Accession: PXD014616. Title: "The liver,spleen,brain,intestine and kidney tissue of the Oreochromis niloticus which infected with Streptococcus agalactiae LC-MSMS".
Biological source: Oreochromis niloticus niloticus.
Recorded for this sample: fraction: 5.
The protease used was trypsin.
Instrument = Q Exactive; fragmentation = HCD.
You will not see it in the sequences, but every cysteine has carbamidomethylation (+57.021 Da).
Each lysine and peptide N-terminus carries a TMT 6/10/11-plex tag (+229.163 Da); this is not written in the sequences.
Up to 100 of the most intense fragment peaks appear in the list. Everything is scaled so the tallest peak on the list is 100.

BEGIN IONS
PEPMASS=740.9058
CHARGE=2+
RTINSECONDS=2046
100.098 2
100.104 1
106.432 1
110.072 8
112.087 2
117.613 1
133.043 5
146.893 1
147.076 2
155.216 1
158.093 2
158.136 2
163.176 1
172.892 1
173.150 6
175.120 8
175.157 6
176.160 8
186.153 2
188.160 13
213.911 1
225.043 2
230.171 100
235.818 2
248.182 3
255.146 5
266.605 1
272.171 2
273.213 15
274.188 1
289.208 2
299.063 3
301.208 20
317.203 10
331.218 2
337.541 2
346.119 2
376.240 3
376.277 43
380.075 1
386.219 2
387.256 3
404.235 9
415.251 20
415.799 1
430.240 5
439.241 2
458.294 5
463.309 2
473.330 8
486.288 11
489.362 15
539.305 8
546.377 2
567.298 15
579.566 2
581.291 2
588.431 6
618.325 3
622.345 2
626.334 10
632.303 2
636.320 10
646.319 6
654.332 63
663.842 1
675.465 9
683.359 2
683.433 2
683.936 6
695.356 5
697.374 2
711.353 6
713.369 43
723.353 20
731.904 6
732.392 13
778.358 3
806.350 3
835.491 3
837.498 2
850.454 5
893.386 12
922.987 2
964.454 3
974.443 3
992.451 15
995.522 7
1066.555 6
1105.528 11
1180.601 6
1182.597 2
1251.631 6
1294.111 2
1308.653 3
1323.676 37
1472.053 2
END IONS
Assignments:
| m/z | ion |
|---|---|
| 376.277 | y1 |
| 489.362 | y2 |
| 588.431 | y3 |
| 675.465 | y4 |
| 835.491 | y5 |
| 995.522 | y6 |
| 1066.555 | y7 |
| 1180.601 | y8 |
| 301.208 | b1 |
| 415.251 | b2 |
| 486.288 | b3 |
| 646.319 | b4 |
| 806.350 | b5 |
| 893.386 | b6 |
| 992.451 | b7 |
| 1105.528 | b8 |
| 974.443 | b7-H2O |
| 273.213 | a1 |
| 387.256 | a2 |
| 458.294 | a3 |
| 618.325 | a4 |
| 778.358 | a5 |
| 964.454 | a7 |
| 731.904 | precursor-H2O++ |
| 732.392 | precursor-NH3++ |
| 346.119 | NAC internal |
| 133.043 | Imm-C(cam) |
| 230.171 | cleaved tag |
Peptide candidates:
* ANACCSVIK (secure, 99%)
Molecular formula: C56[13C]8H111N15[15N]2O18S2; Precursor mass error: +1.8 ppm; Share of listed intensity explained: 47%; Measured neutral mass: 1479.797 Da; Residues whose order the peaks leave open: none